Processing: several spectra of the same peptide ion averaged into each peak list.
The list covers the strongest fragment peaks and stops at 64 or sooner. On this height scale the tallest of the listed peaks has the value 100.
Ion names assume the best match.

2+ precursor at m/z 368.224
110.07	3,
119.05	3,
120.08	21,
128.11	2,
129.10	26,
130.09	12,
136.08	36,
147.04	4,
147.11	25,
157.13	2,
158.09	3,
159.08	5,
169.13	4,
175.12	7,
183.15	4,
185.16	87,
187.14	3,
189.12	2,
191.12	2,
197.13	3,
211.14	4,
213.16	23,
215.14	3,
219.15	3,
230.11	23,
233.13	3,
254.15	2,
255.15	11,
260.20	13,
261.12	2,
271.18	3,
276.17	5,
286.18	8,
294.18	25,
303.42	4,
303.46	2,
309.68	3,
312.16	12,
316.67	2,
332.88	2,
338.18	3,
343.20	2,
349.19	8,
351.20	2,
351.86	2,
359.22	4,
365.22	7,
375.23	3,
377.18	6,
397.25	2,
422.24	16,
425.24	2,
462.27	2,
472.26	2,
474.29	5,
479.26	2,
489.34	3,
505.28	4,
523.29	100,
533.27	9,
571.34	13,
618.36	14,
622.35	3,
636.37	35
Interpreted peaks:
147.11: y1 +K
294.18: y2 +F
365.22: y3 +A
422.24: y4 +G
523.29: y5 +T
636.37: y6 +L
213.16: b2 +VL
129.10: y1-H2O
130.09: y1-NH3
276.17: y2-H2O
505.28: y5-H2O
618.36: y6-H2O
309.68: y6-H2O++
185.16: a2
359.22: precursor-H2O++
159.08: int. TG
187.14: int. LT-CO
197.13: int. LT-H2O
215.14: int. LT
230.11: int. TGA
343.20: int. LTGA
377.18: int. TGAF
120.08: immonium F
Putative peptide: VLTGAFK 0.99
Chemical formula: C35H58N8O9 | Theoretical neutral mass: 734.4327 Da | Matched intensity: 69% | Stretches of unproven order: none

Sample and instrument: The sample analysed here came from Escherichia coli. How were the ions fragmented? By HCD.